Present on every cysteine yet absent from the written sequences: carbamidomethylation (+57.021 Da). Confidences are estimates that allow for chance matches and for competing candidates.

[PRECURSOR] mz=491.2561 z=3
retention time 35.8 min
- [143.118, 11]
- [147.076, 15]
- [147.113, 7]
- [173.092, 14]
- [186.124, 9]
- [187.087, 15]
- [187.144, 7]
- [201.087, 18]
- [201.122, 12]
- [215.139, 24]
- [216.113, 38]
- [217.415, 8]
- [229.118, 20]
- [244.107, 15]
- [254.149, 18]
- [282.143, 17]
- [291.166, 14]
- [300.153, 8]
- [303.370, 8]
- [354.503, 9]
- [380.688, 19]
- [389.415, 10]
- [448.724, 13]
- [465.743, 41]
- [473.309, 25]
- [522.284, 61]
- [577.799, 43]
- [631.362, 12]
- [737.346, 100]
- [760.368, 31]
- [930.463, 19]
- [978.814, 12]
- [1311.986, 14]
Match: EAVELGLHQGFGSK [secure, 99%]
PTMs: none
Formula: C65H102N18O21
Share of listed intensity explained: 47%
Observed mass: 1470.746 Da
Peak assignments:
- y10²⁺, 522.284
- y11-H2O²⁺, 577.799
- y9²⁺, 465.743
- y7, 760.368
- int. VE, 229.118
- y7²⁺, 380.688
- y9, 930.463
- b2, 201.087
- b3-H2O, 282.143
- a2, 173.092
- y3, 291.166
- int. VE-CO, 201.122
- b3, 300.153
- y1, 147.113

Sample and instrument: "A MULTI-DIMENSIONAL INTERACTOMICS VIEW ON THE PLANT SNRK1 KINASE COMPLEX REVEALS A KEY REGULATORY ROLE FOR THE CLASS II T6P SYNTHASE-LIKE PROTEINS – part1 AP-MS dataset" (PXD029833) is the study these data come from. This one is from Arabidopsis thaliana. The digest was prepared with trypsin.